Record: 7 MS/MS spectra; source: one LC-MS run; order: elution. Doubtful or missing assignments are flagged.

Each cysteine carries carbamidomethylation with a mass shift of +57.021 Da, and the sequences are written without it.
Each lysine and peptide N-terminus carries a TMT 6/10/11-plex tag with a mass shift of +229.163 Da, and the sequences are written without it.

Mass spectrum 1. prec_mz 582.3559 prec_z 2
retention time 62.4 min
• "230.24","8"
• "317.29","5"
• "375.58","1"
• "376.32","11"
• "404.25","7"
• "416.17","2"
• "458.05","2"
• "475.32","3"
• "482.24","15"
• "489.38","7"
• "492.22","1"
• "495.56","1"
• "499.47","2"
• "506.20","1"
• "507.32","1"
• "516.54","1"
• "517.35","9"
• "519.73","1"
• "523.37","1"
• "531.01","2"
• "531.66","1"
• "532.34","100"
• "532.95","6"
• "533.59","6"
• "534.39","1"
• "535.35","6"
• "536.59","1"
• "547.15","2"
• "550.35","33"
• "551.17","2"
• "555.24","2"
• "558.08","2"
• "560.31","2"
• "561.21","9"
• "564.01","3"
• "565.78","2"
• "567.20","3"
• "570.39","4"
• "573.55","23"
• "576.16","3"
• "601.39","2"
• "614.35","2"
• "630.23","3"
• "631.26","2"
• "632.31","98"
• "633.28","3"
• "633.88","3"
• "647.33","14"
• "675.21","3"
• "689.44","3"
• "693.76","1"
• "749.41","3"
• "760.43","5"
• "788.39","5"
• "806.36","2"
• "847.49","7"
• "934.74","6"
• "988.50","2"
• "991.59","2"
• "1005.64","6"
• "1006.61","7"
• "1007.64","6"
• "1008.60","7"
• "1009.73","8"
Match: SSLN(deam)GVK - firm, 99%
Mods: deamidation on N4; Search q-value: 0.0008; Species: Paratrimastix pyriformis; Residues whose order the peaks leave open: none
Peak labels:
532.34,y3+
632.31,b4+
573.55,p-H2O++
647.33,y4+
376.32,y1+ or a2+
517.35,b3+
489.38,a3+
847.49,y6+
404.25,b2+
317.29,b1+
788.39,b6+
633.28,b4+ isotope
475.32,y2+
689.44,b5+

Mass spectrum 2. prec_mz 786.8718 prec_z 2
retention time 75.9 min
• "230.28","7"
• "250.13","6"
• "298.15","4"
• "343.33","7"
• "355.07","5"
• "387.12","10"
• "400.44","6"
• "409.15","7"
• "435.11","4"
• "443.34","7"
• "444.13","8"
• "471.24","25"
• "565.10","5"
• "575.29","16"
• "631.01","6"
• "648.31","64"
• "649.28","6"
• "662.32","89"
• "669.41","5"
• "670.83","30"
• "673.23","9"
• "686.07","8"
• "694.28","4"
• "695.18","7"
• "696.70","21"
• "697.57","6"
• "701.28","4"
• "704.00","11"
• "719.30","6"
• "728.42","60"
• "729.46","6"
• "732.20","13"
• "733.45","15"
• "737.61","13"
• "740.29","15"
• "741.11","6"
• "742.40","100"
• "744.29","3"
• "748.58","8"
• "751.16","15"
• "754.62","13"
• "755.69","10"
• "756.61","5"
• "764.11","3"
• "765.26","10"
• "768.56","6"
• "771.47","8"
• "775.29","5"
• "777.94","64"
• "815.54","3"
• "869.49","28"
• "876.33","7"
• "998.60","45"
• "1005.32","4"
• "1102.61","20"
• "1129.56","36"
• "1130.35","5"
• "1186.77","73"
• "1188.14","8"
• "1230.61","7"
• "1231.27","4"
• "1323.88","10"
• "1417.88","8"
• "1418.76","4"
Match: LGAPTAEEMGHCA - firm, 99%
Mods: only the fixed ones; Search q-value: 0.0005; Species: Paratrimastix pyriformis; Residues whose order the peaks leave open: none
Peak labels:
742.40,b12++
662.32,b11++
1186.77,b10+
777.94,p-H2O++
998.60,b8+
1129.56,b9+
869.49,b7+
471.24,b3+
1102.61,y10+
575.29,y5+
740.29,b6+
733.45,b12-H2O++
704.00,y6+
387.12,y3+
1323.88,b11+
444.13,y4+
343.33,b1+
1230.61,y12+
443.34,a3+
741.11,b6+ isotope
400.44,b2+
250.13,y2+
669.41,b5+
1005.32,y9+

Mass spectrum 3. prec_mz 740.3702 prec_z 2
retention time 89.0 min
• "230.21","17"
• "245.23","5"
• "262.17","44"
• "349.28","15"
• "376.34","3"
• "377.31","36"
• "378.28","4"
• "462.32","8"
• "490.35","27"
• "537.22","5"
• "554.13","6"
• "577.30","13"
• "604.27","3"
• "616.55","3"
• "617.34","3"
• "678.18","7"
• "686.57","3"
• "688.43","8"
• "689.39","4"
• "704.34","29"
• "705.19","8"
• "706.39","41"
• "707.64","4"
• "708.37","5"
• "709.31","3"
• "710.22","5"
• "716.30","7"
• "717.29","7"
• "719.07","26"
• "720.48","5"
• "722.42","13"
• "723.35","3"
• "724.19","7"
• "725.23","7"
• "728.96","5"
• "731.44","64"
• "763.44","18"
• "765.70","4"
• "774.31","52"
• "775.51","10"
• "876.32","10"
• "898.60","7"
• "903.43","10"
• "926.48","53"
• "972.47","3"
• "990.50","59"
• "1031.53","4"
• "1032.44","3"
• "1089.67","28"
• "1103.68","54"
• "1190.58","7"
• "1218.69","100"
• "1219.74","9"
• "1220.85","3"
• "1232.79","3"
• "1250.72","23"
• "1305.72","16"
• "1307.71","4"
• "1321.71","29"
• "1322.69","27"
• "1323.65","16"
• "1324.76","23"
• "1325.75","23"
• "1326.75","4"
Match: FISQ(deam)GYYESR - firm, 99%
Mods: deamidation on Q4; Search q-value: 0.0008; Species: Paratrimastix pyriformis; Residues whose order the peaks leave open: none
Peak labels:
1218.69,b8+
731.44,p-H2O++
990.50,y8+
1103.68,y9+
926.48,b6+
774.31,y6+
262.17,y2+
706.39,b4+
377.31,b1+
1089.67,b7+
490.35,b2+
763.44,b5+
1305.72,b9+
349.28,a1+
577.30,b3+
903.43,y7+
1219.74,b8+ isotope
688.43,b4-H2O+
462.32,a2+
898.60,a6+
1190.58,a8+
717.29,y5+
554.13,y4+
537.22,y4-NH3+
245.23,y2-NH3+
378.28,b1+ isotope
972.47,y8-H2O+

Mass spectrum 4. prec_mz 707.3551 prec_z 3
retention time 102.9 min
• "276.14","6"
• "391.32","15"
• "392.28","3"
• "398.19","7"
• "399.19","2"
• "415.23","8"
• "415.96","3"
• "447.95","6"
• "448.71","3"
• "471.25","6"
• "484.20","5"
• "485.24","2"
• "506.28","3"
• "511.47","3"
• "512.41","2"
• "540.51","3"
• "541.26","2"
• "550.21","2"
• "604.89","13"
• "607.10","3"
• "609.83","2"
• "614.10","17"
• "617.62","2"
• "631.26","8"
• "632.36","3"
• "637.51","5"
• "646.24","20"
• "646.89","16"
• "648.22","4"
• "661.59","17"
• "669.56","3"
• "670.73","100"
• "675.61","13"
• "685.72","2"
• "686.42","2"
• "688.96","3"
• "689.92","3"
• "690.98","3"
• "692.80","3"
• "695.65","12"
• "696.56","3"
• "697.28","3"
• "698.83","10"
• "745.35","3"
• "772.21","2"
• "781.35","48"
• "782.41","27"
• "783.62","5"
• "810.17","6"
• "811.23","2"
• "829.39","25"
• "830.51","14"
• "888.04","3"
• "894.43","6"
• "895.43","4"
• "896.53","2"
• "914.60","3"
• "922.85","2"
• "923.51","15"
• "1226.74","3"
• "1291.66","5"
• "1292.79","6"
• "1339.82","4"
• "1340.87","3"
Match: LQCPTPDGQLPTVHAPC - firm, 99%
Mods: only the fixed ones; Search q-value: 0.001; Species: Paratrimastix pyriformis; Residues whose order the peaks leave open: L1-Q2, P4-T5, P6-Q9, P11-V13, H14-A15, P16-C17
Peak labels:
670.73,b10++
781.35,y7+
782.41,y7+ isotope
829.39,b5+
646.24,y12++
614.10,b9++
661.59,b10-H2O++
391.32,y7++
830.51,b5+ isotope
604.89,b9-H2O++
631.26,b3+
894.43,y8+
471.25,b2+
276.14,y2+
484.20,y4+
1291.66,y12+
895.43,y8+ isotope
745.35,y14++
632.36,b3+ isotope

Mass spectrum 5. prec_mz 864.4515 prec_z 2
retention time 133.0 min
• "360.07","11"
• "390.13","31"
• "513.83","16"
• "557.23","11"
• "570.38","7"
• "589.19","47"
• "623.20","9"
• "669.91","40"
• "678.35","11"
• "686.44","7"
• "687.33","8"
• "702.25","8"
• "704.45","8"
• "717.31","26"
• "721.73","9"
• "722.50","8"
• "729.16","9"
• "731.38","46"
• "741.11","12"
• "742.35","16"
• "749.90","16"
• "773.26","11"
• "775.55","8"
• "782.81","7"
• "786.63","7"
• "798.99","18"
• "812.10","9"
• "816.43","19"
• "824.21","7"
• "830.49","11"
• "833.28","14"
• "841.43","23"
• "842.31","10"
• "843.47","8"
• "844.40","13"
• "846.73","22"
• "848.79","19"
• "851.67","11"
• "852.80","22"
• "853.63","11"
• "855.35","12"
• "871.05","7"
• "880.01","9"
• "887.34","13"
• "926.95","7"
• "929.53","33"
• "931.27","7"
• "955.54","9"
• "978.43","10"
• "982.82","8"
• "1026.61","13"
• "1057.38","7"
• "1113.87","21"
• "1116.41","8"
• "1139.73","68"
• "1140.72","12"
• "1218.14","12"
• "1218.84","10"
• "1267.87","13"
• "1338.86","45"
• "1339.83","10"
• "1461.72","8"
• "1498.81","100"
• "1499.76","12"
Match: DIANVVNAIQACPN - firm, 99%
Mods: only the fixed ones; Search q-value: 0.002; Species: Paratrimastix pyriformis; Residues whose order the peaks leave open: D1-V5, P13-N14
Peak labels:
1498.81,b12+
1139.73,b9+
589.19,y5+
1338.86,b11+
390.13,y3+
841.43,b6+
742.35,b5+
1026.61,b8+
887.34,y8+
1267.87,b10+
855.35,p-H2O++
1499.76,b12+ isotope
1140.72,b9+ isotope
773.26,y7+
1339.83,b11+ isotope
842.31,b6+ isotope
955.54,b7+
702.25,y6+

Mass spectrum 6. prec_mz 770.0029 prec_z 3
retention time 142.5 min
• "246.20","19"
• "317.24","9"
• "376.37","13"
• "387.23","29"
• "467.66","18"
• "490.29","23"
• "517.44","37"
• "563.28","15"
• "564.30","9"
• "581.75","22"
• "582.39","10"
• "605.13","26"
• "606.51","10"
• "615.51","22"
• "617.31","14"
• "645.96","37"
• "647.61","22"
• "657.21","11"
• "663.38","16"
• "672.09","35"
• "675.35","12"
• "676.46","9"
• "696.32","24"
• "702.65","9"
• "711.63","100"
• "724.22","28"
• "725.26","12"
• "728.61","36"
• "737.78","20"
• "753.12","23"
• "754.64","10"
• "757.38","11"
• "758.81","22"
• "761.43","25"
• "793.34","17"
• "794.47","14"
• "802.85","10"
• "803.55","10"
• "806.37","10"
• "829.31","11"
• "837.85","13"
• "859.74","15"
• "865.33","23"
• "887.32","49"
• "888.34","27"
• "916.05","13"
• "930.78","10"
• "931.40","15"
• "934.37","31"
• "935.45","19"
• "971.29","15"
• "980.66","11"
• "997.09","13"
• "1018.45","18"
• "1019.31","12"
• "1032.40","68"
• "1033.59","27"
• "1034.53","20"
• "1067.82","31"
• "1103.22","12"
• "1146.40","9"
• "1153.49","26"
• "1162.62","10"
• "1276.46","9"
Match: no confident match

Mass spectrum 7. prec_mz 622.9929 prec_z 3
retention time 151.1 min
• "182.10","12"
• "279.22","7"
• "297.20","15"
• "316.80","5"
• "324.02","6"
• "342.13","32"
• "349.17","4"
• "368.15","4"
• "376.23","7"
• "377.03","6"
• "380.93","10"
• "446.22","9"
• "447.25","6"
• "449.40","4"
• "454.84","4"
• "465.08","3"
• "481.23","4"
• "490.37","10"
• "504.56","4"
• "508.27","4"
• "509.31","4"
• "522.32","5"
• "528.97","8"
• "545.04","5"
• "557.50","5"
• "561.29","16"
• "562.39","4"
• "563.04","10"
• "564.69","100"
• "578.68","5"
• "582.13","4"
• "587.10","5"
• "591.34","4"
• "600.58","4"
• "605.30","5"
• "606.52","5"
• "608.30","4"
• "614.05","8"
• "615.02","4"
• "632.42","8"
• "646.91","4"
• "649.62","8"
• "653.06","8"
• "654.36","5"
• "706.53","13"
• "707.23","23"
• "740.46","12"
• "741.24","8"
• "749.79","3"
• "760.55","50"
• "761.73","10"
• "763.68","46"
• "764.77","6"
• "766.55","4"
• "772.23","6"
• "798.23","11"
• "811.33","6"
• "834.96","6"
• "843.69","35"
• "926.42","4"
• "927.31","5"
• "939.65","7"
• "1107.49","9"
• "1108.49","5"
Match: FIAAQPAQALGDICY - firm, 99%
Mods: only the fixed ones; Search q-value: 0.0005; Species: Paratrimastix pyriformis; Residues whose order the peaks leave open: F1-I2, P6-Q8, L10-D12
Peak labels:
564.69,b9++
760.55,b5+
763.68,b13++
843.69,b14++
342.13,y2+
707.23,b12++
561.29,b3+
182.10,y1+
740.46,y6+
380.93,b5++
490.37,b2+
761.73,b5+ isotope
1107.49,y10+
528.97,b8++
632.42,b4+
811.33,y7+
1108.49,y10+ isotope
349.17,a1+
562.39,b3+ isotope

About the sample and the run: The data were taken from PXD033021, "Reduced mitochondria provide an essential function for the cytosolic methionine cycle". The sample material stems from Paratrimastix pyriformis. Experimental condition: material: cells; tmt channels: differential centrifugation subcellular fractions (LOPIT). The digest was prepared with trypsin. The mass spectrometer used was Orbitrap Fusion, with CID as the fragmentation method. Expect fragment mass errors of up to 0.5 m/z.